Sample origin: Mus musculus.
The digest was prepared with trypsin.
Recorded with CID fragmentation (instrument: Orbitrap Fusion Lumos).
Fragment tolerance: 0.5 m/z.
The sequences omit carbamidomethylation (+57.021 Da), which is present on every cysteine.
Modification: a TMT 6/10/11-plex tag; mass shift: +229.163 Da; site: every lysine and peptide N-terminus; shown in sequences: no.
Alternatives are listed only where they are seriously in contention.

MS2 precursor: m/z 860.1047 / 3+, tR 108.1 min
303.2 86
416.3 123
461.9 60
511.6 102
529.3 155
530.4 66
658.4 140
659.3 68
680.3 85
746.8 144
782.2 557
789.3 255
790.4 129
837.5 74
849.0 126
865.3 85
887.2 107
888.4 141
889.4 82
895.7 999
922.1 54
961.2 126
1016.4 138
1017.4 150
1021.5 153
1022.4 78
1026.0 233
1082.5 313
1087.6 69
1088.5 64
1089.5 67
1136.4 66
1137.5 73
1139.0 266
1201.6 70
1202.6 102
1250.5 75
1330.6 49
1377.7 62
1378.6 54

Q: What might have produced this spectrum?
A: GDMFGQGVDLQNAQVMELLQR (confidence 99%)

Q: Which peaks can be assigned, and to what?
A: 303.2 [y2], 416.3 [y3], 461.9 [b7 2+], 529.3 [y4], 530.4 [y4 isotope], 658.4 [y5], 659.3 [y5 isotope], 680.3 [b4], 746.8 [b12 2+], 782.2 [b13 2+], 789.3 [y6], 790.4 [y6 isotope], 865.3 [b6], 888.4 [y7], 889.4 [y7 isotope], 895.7 [b15 2+], 961.2 [b16 2+], 1016.4 [y8 or b17-H2O 2+], 1021.5 [b8], 1022.4 [b8 isotope], 1026.0 [b17 2+], 1087.6 [y9], 1089.5 [y19 2+], 1136.4 [b9], 1137.5 [y20-H2O 2+], 1139.0 [b19 2+], 1201.6 [y10], 1202.6 [b20 2+], 1377.7 [b11], 1378.6 [b11 isotope]